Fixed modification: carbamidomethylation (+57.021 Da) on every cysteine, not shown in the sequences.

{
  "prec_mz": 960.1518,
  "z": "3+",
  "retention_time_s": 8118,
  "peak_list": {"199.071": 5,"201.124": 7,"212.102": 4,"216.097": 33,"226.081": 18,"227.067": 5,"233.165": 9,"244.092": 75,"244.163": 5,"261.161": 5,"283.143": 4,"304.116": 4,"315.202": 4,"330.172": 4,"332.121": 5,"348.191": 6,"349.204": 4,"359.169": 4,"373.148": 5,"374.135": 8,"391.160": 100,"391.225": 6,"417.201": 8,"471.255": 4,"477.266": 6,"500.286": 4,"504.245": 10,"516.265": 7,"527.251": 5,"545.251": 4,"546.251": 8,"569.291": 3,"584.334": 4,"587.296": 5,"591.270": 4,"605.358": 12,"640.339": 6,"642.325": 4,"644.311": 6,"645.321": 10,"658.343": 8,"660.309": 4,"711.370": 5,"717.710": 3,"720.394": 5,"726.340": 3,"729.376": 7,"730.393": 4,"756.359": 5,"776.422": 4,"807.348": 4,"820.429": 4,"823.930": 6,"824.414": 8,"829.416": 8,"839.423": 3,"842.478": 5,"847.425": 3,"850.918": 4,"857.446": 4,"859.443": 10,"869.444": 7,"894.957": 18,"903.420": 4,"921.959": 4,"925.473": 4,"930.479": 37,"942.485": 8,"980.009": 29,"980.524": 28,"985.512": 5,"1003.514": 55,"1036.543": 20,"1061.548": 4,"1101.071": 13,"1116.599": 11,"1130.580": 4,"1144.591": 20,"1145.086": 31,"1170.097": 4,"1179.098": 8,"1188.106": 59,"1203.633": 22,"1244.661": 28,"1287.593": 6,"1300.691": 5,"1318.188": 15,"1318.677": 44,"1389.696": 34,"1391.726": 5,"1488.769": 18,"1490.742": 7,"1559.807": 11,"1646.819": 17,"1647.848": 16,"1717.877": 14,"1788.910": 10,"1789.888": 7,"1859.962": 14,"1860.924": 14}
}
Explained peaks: 201.124: int. LS | 216.097: a2+ | 226.081: b2-H2O+ | 227.067: b2-NH3+ | 233.165: int. FL-CO | 244.092: b2+ | 261.161: int. FL | 304.116: int. SSE | 348.191: int. FLS | 349.204: y3+ | 373.148: b3-H2O+ | 374.135: b3-NH3+ | 391.160: b3+ | 477.266: y4+ | 504.245: b4+ | 591.270: b5+ | 605.358: y5+ | 660.309: b6-H2O+ | 720.394: y6+ | 807.348: b7+ | 823.930: y15++ | 850.918: y16-NH3++ | 859.443: y16++ | 894.957: y17++ | 903.420: b8-NH3+ | 921.959: y18-NH3++ | 930.479: y18++ | 980.009: y19++ | 985.512: y8-H2O+ | 1003.514: y8+ | 1036.543: y20++ | 1101.071: y21++ | 1116.599: y9+ | 1144.591: y22++ | 1145.086: y22++ isotope | 1179.098: y23-H2O++ | 1188.106: y23++ | 1203.633: y10+ | 1244.661: y24++ | 1318.188: y25++ | 1318.677: y11+ | 1389.696: y12+ | 1488.769: y13+ | 1559.807: y14+ | 1646.819: y15+ | 1717.877: y16+ | 1788.910: y17+ | 1859.962: y18+
Match: NEFLSSELVAAASAVADSLPWDKQTTK (confidence 0.99)
PTMs: none; Molecular formula: C127H200N32O44; Neutral mass: 2877.434 Da; Order taken from the database: N1-E2, P20-W21, T25-K27

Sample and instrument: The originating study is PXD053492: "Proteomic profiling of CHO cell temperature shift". The specimen is from Cricetulus griseus. Sample conditions: strain: CHO-K1 (monoclonal antibody producing); material: cells; medium: SFM-II; treatment: 37 °C (no shift). Peptides were generated by digestion with trypsin. Peptides were fragmented with HCD and the spectra were recorded on Orbitrap Eclipse.